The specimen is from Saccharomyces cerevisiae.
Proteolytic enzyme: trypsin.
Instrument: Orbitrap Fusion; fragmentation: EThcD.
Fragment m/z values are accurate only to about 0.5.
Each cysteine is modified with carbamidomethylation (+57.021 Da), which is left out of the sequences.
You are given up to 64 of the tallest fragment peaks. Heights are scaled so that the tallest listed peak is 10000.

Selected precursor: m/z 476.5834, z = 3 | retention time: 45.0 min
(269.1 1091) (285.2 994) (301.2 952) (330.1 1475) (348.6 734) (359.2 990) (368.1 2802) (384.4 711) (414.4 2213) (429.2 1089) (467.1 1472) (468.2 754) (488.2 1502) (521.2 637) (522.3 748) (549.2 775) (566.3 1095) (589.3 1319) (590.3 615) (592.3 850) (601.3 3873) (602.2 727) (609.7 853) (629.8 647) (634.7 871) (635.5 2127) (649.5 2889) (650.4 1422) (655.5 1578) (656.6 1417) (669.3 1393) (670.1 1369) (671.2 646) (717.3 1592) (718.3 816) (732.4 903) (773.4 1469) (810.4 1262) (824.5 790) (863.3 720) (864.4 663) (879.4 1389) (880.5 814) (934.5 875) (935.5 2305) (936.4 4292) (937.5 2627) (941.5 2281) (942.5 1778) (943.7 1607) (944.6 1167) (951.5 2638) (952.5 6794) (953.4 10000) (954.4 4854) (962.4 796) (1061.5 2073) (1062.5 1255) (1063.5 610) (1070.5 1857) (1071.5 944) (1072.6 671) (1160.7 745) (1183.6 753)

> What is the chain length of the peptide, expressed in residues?
The peptide is 12 residues long.

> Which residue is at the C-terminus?
K, lysine.

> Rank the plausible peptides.
NHVVVFMPEIDK
Posterior probability: 99%

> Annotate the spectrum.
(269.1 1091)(c2) (285.2 994)(?) (301.2 952)(?) (330.1 1475)(?) (348.6 734)(?) (359.2 990)(z3) (368.1 2802)(c3) (384.4 711)(?) (414.4 2213)(b7++) (429.2 1089)(?) (467.1 1472)(c4) (468.2 754)(?) (488.2 1502)(z4) (521.2 637)(a5) (522.3 748)(?) (549.2 775)(b5) (566.3 1095)(c5) (589.3 1319)(y10++) (590.3 615)(?) (592.3 850)(c10++) (601.3 3873)(y5) (602.2 727)(?) (609.7 853)(?) (629.8 647)(?) (634.7 871)(?) (635.5 2127)(?) (649.5 2889)(z11++) (650.4 1422)(?) (655.5 1578)(?) (656.6 1417)(?) (669.3 1393)(?) (670.1 1369)(?) (671.2 646)(?) (717.3 1592)(?) (718.3 816)(?) (732.4 903)(y6) (773.4 1469)(?) (810.4 1262)(?) (824.5 790)(?) (863.3 720)(z7) (864.4 663)(?) (879.4 1389)(y7) (880.5 814)(?) (934.5 875)(?) (935.5 2305)(?) (936.4 4292)(?) (937.5 2627)(?) (941.5 2281)(c8) (942.5 1778)(?) (943.7 1607)(?) (944.6 1167)(?) (951.5 2638)(?) (952.5 6794)(?) (953.4 10000)(?) (954.4 4854)(?) (962.4 796)(z8) (1061.5 2073)(z9) (1062.5 1255)(?) (1063.5 610)(?) (1070.5 1857)(c9) (1071.5 944)(?) (1072.6 671)(?) (1160.7 745)(z10) (1183.6 753)(c10)

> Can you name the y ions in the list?
y5, y6, y7 and y10.